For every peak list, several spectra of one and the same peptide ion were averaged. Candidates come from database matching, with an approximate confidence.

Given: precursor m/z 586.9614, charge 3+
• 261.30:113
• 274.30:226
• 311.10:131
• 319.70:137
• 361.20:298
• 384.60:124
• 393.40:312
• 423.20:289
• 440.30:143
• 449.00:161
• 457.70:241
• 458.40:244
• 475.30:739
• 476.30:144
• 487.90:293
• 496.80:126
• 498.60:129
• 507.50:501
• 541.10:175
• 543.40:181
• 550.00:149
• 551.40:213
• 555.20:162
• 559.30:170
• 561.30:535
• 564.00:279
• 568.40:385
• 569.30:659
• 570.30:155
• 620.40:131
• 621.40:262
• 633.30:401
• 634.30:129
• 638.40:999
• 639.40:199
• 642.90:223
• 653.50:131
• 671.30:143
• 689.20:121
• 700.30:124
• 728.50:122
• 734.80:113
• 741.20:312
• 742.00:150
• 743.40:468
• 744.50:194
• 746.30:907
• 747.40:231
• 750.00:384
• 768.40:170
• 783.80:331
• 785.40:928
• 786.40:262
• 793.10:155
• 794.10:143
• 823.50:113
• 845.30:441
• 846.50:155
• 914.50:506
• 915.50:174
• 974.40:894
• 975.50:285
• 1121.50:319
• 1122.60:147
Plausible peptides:
- IFEDGAIVEFYNSVR (99%)
Mods: none
Molecular formula: C81H119N19O25
Intensity explained: 72%
Cleavages seen: 11 of 14
Taxon: Schizosaccharomyces pombe
Residues whose order the peaks leave open: E3-A6
Peak labels:
• 261.30:113 (b2)
• 274.30:226 (y2)
• 311.10:131 (?)
• 319.70:137 (y5^2+)
• 361.20:298 (y3)
• 384.60:124 (?)
• 393.40:312 (y6^2+)
• 423.20:289 (b8^2+)
• 440.30:143 (?)
• 449.00:161 (?)
• 457.70:241 (y7^2+)
• 458.40:244 (?)
• 475.30:739 (y4)
• 476.30:144 (y4 13C)
• 487.90:293 (b9^2+)
• 496.80:126 (?)
• 498.60:129 (?)
• 507.50:501 (y8^2+)
• 541.10:175 (?)
• 543.40:181 (?)
• 550.00:149 (?)
• 551.40:213 (?)
• 555.20:162 (?)
• 559.30:170 (?)
• 561.30:535 (b10^2+)
• 564.00:279 (y9^2+)
• 568.40:385 (?)
• 569.30:659 (?)
• 570.30:155 (?)
• 620.40:131 (y5-18)
• 621.40:262 (?)
• 633.30:401 (b6)
• 634.30:129 (b6 13C)
• 638.40:999 (y5)
• 639.40:199 (y5 13C)
• 642.90:223 (b11^2+)
• 653.50:131 (?)
• 671.30:143 (?)
• 689.20:121 (?)
• 700.30:124 (b12^2+)
• 728.50:122 (?)
• 734.80:113 (?)
• 741.20:312 (?)
• 742.00:150 (?)
• 743.40:468 (b13^2+)
• 744.50:194 (?)
• 746.30:907 (b7)
• 747.40:231 (b7 13C)
• 750.00:384 (y13^2+)
• 768.40:170 (y6-17)
• 783.80:331 (b14-18^2+)
• 785.40:928 (y6)
• 786.40:262 (y6 13C)
• 793.10:155 (b14^2+)
• 794.10:143 (?)
• 823.50:113 (y14^2+)
• 845.30:441 (b8)
• 846.50:155 (?)
• 914.50:506 (y7)
• 915.50:174 (y7 13C)
• 974.40:894 (b9)
• 975.50:285 (b9 13C)
• 1121.50:319 (b10)
• 1122.60:147 (b10 13C)

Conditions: Taxonomy: Schizosaccharomyces pombe. Fragmentation was carried out by CID. Fragment m/z values are accurate only to about 0.5.